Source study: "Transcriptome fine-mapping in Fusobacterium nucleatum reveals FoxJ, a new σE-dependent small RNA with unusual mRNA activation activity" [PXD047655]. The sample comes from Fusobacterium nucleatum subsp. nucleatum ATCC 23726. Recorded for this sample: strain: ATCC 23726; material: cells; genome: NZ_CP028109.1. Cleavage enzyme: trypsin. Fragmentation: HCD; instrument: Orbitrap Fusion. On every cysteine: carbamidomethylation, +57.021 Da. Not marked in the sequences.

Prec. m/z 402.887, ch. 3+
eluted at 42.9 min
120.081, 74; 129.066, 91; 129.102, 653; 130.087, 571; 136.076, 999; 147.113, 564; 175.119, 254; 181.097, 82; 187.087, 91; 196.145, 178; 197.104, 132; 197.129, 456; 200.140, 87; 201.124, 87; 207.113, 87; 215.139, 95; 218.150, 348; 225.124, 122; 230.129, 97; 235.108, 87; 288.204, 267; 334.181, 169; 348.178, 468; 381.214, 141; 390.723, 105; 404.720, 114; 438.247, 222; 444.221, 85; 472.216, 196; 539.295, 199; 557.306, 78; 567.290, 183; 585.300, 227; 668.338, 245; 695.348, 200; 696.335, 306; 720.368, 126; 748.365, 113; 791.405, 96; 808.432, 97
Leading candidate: QLGREELYAK
Confidence: 90%
Calculated mass: 1205.6404 Da | Backbone bonds with an ion: 3 of 9 | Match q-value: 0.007 | Protein's organism: Fusobacterium nucleatum | Measured neutral mass: 1205.639 Da
Fragment ions:
ion	m/z
y1-H2O	129.102
y1-NH3	130.087
imm Y	136.076
y1	147.113
y2-H2O	200.140
y2-NH3	201.124
internal YA-CO	207.113
y2	218.150
b2-NH3	225.124
internal YA	235.108
b6-H2O^2	348.178
y3	381.214
b7-H2O^2	404.720
b4-NH3	438.247
internal GREE	472.216
b5-NH3	567.290
b6-H2O	695.348
b6-NH3	696.335
b7-H2O	808.432